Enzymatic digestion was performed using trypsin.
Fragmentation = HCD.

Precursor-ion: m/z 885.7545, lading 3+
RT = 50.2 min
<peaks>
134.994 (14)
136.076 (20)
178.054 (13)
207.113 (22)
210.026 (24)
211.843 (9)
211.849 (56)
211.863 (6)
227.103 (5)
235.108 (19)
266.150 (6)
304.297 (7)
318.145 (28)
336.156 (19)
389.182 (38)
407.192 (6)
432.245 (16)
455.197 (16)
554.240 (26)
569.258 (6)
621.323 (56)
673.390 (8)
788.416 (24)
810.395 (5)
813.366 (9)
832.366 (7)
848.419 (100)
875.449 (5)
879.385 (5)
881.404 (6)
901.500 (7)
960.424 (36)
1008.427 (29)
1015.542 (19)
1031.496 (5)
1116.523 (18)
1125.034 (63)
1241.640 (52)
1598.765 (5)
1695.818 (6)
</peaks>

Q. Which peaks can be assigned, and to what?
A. 848.419 (y15++), 1125.034 (y20++), 621.323 (y11++), 1241.640 (y11), 389.182 (b4-H2O), 960.424 (b9), 318.145 (b3-H2O), 554.240 (PPAC[Carbamidomethyl]Q internal), 788.416 (y7), 207.113 (a2), 136.076 (imm Y), 1015.542 (y9), 235.108 (b2), 336.156 (b3), 1116.523 (y20-NH3++), 455.197 (PPME internal), 432.245 (y4), 673.390 (y6), 832.366 (b8), 901.500 (y8), 569.258 (PENLD internal), 1695.818 (y15), 266.150 (APP internal), 407.192 (b4), 227.103 (EP internal), 1598.765 (y14)

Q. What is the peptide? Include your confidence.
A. AYTAPPAC[Carbamidomethyl]QPPMEPENLDLQSPTK
Est. probability: 99%